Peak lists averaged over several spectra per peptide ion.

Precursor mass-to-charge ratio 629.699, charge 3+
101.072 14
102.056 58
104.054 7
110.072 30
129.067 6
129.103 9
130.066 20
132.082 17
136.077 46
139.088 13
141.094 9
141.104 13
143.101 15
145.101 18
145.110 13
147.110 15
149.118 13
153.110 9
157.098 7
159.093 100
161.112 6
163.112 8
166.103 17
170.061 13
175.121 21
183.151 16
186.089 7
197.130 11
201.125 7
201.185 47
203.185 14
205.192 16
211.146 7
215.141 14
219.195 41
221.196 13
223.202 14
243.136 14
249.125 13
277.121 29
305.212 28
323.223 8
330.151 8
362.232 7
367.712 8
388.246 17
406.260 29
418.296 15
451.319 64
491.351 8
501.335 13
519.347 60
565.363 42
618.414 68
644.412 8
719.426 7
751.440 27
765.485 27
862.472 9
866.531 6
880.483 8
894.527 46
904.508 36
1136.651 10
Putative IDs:
#1 [+304.2054]-TLVFELEWNK[+304.2054] (0.99)
PTMs: an iTRAQ 8-plex tag on the N-terminus and an iTRAQ 8-plex tag on K10
Elemental formula: C75[13C]14H139N19[15N]2O23
Intensity explained: 46%
Species: Escherichia coli
Residues whose order the peaks leave open: none
Peak annotations: 451.319 is y1, 565.363 is y2, 751.440 is y3, 880.483 is y4, 406.260 is b1, 519.347 is b2, 618.414 is b3, 765.485 is b4, 894.527 is b5, 1136.651 is b7, 367.712 is y3-17^2, 862.472 is y4-18, 501.335 is b2-18, 491.351 is a2, 866.531 is a5, 102.056 is immonium E, 159.093 is immonium W, 305.212 is whole tag

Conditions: Sampled organism(s): Escherichia coli. Fragmented using HCD.